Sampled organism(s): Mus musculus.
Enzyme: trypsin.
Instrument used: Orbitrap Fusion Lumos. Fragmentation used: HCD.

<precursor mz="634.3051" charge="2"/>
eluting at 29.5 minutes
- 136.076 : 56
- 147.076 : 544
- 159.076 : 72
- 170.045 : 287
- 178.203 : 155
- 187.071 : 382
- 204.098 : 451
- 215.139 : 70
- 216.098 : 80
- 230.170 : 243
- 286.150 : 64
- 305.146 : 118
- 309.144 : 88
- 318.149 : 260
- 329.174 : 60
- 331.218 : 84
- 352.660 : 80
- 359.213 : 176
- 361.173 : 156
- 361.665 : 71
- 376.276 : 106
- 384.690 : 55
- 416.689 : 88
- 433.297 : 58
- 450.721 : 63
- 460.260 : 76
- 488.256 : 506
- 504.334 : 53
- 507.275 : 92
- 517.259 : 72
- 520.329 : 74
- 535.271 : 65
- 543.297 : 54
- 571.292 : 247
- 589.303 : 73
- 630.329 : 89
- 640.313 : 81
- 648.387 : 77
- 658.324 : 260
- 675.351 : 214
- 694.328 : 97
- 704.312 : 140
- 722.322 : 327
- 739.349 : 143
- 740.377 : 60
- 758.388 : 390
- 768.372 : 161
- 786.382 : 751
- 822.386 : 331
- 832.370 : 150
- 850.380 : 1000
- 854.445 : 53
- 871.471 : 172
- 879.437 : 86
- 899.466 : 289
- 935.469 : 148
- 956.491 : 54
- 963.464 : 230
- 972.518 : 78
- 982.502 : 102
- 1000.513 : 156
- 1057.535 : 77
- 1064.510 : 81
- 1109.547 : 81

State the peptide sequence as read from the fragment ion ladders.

The precursor at m/z 634.3051 with charge 2+ has a neutral mass of 1266.596 Da.

y-ion ladder, read starting at the C-terminus, from H2O plus a proton (19.018):
y1 147.076: +128.058 = Q
y2 204.098: +57.022 = G
y3 305.146: +101.048 = T
What is left from the last y ion to MH+: 962.46 = unidentified residues

We read the b series from the N-terminus, starting from a proton (1.007):
b1 359.213: +358.206 = E with the terminal +229.16
b2 488.256: +129.043 = E
b4 722.322: +234.066 = maybe M(+15.99) + S; order not shown
b5 850.380: +128.058 = Q
b6 963.464: +113.084 = L/I
b7 1064.510: +101.046 = T
From the final b ion to the full peptide (MH+, water subtracted): 185.08 = maybe A + N, or G + Q; order not shown

These singly charged ions give only part of the sequence: (tmt)-EE[gap 234.066]QLTGQ. I and L are not distinguished.

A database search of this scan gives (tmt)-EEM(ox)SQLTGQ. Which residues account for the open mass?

M(ox)S weighs 234.067, for the gap of 234.066.
Total: 1266.596 Da calculated, 1266.596 Da from the precursor.

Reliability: 0.99
Assignments: 147.08 y1, 187.07 y2-NH3, 204.10 y2, 230.17 cleaved tag, 305.15 y3, 331.22 a1, 359.21 b1, 460.26 a2, 488.26 b2, 571.29 b3-CH4SO, 658.32 b4-CH4SO, 694.33 a4, 704.31 b4-H2O, 722.32 b4, 786.38 b5-CH4SO, 822.39 a5, 832.37 b5-H2O, 850.38 b5, 899.47 b6-CH4SO, 935.47 a6, 963.46 b6, 1000.51 b7-CH4SO, 1057.54 b8-CH4SO, 1064.51 b7